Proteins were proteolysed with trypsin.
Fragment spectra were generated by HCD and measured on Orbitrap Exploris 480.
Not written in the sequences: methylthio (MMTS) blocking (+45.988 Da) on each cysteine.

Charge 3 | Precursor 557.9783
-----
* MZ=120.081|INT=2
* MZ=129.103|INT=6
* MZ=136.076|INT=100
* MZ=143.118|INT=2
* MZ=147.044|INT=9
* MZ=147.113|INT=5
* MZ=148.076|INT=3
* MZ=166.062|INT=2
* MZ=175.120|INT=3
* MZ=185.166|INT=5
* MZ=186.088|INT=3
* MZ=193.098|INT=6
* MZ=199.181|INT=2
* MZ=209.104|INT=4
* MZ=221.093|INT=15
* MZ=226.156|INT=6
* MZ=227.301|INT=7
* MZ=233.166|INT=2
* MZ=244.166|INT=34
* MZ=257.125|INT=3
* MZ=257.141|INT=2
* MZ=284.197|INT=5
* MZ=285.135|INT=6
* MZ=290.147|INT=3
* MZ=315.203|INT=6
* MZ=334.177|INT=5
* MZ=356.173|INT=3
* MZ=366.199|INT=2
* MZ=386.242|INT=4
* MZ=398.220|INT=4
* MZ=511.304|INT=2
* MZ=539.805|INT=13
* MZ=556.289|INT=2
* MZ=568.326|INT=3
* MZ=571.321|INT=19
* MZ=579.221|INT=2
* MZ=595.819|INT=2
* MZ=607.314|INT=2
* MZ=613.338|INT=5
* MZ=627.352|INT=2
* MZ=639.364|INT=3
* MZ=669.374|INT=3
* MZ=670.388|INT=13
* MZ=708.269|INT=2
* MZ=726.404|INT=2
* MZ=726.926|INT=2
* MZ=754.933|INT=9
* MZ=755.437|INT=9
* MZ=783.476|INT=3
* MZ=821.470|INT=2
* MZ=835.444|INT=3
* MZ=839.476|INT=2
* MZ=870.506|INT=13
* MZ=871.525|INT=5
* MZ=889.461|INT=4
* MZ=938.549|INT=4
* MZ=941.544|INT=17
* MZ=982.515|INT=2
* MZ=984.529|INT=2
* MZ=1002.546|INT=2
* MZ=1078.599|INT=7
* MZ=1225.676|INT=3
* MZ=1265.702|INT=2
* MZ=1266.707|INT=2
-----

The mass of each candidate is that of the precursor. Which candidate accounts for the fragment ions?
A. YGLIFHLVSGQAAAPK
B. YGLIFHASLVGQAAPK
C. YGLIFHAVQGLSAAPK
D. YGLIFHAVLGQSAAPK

Chosen: B (YGLIFHASLVGQAAPK).

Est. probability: 99%
Marked peaks:
120.081: imm. F
129.103: y1-18
136.076: imm. Y
147.113: y1
186.088: internal-GQ
193.098: a2
209.104: internal-HA
221.093: b2
226.156: y2-18
244.166: y2
257.125: internal-GQA
257.141: internal-FH-28
284.197: internal-GLI
285.135: internal-FH
315.203: y3
334.177: b3
356.173: internal-FHA
366.199: b6(2+)
386.242: y4
398.220: internal-IFH
511.304: internal-LIFH
539.805: y11(2+)
571.321: y6
613.338: y12(2+)
670.388: y7
754.933: y15(2+)
755.437: y15(2+) 13C
783.476: y8
870.506: y9
889.461: b8
941.544: y10
984.529: b9-18
1002.546: b9
1078.599: y11
1225.676: y12